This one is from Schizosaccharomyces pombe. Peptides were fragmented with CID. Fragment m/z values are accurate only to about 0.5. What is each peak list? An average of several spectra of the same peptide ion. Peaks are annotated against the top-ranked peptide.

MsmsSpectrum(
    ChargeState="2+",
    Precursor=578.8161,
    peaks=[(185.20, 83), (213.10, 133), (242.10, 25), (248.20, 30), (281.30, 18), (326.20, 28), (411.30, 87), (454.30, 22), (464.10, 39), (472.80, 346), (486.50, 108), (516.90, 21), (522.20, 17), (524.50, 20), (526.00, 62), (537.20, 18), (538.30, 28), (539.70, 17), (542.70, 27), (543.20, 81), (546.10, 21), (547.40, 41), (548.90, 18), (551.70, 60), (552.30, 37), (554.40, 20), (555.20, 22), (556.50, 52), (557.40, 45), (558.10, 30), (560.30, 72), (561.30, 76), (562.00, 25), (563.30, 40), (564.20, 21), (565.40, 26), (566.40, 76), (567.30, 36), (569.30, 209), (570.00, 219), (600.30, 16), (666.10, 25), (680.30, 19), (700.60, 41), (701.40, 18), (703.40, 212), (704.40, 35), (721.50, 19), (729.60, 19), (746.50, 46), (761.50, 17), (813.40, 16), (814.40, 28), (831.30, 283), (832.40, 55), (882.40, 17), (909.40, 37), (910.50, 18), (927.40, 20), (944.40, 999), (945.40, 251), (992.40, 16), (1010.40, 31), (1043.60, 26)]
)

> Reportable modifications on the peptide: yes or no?
No, there is none to report.

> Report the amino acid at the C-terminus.
Lysine (K)

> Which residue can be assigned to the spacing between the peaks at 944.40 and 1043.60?
Gap of 99.20 observed, consistent with residue mass 99.07 for valine (V).

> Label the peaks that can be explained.
y2 +TK: 248.20
y3 +Y: 411.30
y5 +EY: 703.40
y6 +Q: 831.30
y7 +L: 944.40
y7^2: 472.80
y8 +V: 1043.60
b2 +LV: 213.10
b3 +L: 326.20
b4 +Q: 454.30
b6 +EY: 746.50
b7 +Y: 909.40
b8 +T: 1010.40
y6-NH3: 814.40
y7-NH3: 927.40
b5-H2O: 565.40
b5-NH3: 566.40
a2: 185.20
precursor-H2O^2: 570.00
b5-NH3 M+1: 567.30
y5 M+1: 704.40
y6 M+1: 832.40
b7 M+1: 910.50
y7 M+1: 945.40

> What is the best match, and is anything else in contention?
* LVLQEYYTK (prob. 0.99)

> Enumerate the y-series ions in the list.
y2, y3, y5, y6, y7 and y8.